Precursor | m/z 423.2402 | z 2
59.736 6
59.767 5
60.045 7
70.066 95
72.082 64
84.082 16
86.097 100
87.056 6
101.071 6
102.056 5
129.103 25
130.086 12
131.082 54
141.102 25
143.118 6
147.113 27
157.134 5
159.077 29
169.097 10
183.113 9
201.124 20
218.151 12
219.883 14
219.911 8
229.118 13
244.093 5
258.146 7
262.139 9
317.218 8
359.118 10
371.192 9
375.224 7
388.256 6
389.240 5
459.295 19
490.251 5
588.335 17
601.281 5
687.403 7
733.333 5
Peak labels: 147.113 y(1) +K; 218.151 y(2) +A; 317.218 y(3) +V; 388.256 y(4) +A; 459.295 y(5) +A; 588.335 y(6) +E; 687.403 y(7) +V; 159.077 b(2) +SA; 258.146 b(3) +V; 129.103 y(1)-H2O; 130.086 y(1)-NH3; 201.124 y(2)-NH3; 60.045 a(1); 131.082 a(2); 229.118 int VE; 371.192 int AVEA; 72.082 imm V; 84.082 imm K-NH3; 102.056 imm E
Match: SAVEAAVAK
Certainty: very strong, 99%
Modified residues: none | Theoretical neutral mass: 844.4654 Da | Precursor error: +0.5 ppm | Explained intensity: 51% | Backbone bonds with an ion: 7 of 8 | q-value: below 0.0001 | Protein: Hydroxysteroid dehydrogenase-like protein 2 (Hsdl2, Q9VB10) | Protein positions: 82-90 | Neutral mass: 844.466 Da

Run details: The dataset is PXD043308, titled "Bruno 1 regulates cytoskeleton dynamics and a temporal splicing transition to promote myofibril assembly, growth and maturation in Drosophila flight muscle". The biological material was derived from Drosophila melanogaster. Dissected flight muscle (30 flies per sample) processed with iST kit (trypsin); peptides separated on 25 cm C18 nanoLC column, 100 min gradient; Q Exactive HF, data-dependent top-10 acquisition, label-free. The proteins underwent trypsin digestion. Fragmentation: HCD; instrument: Q Exactive HF.